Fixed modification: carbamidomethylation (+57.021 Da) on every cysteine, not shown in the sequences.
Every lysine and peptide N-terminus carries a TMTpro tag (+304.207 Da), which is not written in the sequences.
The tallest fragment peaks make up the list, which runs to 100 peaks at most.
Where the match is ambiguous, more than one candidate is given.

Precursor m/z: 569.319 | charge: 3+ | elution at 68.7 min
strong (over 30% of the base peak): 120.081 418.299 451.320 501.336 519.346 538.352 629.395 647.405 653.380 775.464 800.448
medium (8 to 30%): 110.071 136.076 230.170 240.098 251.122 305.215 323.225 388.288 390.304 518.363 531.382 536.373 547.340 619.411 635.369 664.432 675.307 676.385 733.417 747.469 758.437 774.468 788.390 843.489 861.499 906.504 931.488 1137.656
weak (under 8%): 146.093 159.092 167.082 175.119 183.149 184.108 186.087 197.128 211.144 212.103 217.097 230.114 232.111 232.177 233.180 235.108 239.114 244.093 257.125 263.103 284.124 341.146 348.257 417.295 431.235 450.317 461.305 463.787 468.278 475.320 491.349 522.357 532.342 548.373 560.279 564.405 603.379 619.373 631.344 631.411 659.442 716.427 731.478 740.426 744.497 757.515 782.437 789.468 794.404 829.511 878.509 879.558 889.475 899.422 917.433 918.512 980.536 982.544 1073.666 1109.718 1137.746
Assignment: LTQQMFDSK (confidence 99%)
Mods: only the fixed ones; Molecular formula: C63[13C]14H126N14[15N]4O22S; Calculated monoisotopic mass: 1704.9366 Da; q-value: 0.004; Order not fixed by the main ion series: none
Ions assigned: 451.320 [y1]; 538.352 [y2]; 653.380 [y3]; 800.448 [y4]; 931.488 [y5]; 418.299 [b1]; 519.346 [b2]; 647.405 [b3]; 775.464 [b4]; 906.504 [b5]; 635.369 [y3-H2O]; 782.437 [y4-H2O]; 501.336 [b2-H2O]; 629.395 [b3-H2O]; 758.437 [b4-NH3]; 889.475 [b5-NH3]; 390.304 [a1]; 491.349 [a2]; 619.411 [a3]; 747.469 [a4]; 878.509 [a5]; 212.103 [int. TQ-H2O]; 230.114 [int. TQ]; 235.108 [int. FD-CO]; 257.125 [int. QQ]; 263.103 [int. FD]; 120.081 [imm. F]; 305.215 [cleaved tag]

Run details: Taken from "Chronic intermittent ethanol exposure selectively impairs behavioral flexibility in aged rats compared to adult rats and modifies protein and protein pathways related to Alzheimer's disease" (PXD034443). Source species: Rattus norvegicus. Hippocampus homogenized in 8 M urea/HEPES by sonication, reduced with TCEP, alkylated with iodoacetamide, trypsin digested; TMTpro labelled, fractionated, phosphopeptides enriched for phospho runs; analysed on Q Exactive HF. Conditions of this sample: material: hippocampus; time: young adult (8 weeks old at start); tmt mix: ethanol gavage and water gavage rats; fraction: 10. Cleaved with trypsin. MS used: Q Exactive HF.